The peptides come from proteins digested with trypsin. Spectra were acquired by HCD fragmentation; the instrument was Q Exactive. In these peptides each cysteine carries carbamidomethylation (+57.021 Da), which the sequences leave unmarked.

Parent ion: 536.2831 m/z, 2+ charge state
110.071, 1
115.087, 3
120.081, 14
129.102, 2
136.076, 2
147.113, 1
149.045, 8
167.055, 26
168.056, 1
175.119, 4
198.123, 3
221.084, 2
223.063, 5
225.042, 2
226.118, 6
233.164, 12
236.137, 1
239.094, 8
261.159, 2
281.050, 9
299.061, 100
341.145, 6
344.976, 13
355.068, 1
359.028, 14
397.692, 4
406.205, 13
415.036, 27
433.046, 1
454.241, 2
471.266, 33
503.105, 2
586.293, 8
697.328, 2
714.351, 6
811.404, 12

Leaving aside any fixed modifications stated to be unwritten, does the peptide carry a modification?
Modifications to report: none.

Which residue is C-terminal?
Arginine [R].

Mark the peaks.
[(175.12, "y1 +R"), (471.27, "y4 +PAQ"), (236.14, "y4²⁺"), (586.29, "y5 +D"), (714.35, "y6 +Q"), (811.40, "y7 +P"), (406.21, "y7²⁺"), (261.16, "b2 +FL"), (454.24, "y4-NH3"), (697.33, "y6-NH3"), (397.69, "y7-NH3²⁺"), (233.16, "a2"), (341.15, "internal-PQD"), (120.08, "immonium F")]

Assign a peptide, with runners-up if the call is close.
FLPQDPAQR 99%

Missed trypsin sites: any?
No.

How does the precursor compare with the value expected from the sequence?
By calculation the m/z is 536.2827, which means an error of +0.7 ppm.

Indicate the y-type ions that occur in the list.
y1, y4, y5, y6 and y7.

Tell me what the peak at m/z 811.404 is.
Peak m/z 811.404 -> y7: the last 7 residues (PQDPAQR), charge 1+.